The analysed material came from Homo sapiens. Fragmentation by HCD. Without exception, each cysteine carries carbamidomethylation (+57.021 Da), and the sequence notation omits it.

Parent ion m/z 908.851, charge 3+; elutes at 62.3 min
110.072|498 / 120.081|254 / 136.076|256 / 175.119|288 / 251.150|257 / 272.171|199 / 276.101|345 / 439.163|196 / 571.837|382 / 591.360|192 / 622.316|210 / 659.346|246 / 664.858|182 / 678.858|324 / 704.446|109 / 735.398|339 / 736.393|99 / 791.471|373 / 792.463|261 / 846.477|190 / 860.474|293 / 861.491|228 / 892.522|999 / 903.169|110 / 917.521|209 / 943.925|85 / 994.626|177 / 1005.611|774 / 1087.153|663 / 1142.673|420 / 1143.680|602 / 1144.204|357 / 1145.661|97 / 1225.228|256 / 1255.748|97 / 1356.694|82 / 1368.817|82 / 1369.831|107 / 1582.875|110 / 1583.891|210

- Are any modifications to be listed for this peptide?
  Modifications to report: none.

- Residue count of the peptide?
  24 amino acid residues.

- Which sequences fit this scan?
  SGMYLGEIVRHILLHLTSLGVLFR
Probability correct: 0.99

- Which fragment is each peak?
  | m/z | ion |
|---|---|
| 892.522 | y8 |
| 1005.611 | y9 |
| 1087.153 | y19²⁺ |
| 1143.680 | y20²⁺ |
| 110.072 | immonium H |
| 1142.673 | y10 |
| 571.837 | y10²⁺ |
| 791.471 | y7 |
| 276.101 | b3 |
| 735.398 | b13²⁺ |
| 678.858 | b12²⁺ |
| 860.474 | b15²⁺ |
| 175.119 | y1 |
| 251.150 | internal-HI |
| 136.076 | immonium Y |
| 1225.228 | y21²⁺ |
| 120.081 | immonium F |
| 622.316 | b11²⁺ |
| 439.163 | b4 |
| 591.360 | y5 |
| 903.169 | parent-NH3³⁺ |
| 1582.875 | b14 |
| 704.446 | y6 |
| 1369.831 | y12 M+1 |
| 1255.748 | y11 |
| 1356.694 | b12 |
| 1368.817 | y12 |

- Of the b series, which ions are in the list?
  b3, b4, b11, b12, b13, b14 and b15.

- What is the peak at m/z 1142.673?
  The peak at m/z 1142.673 belongs to y10, i.e. the last 10 residues (HLTSLGVLFR), charge 1+.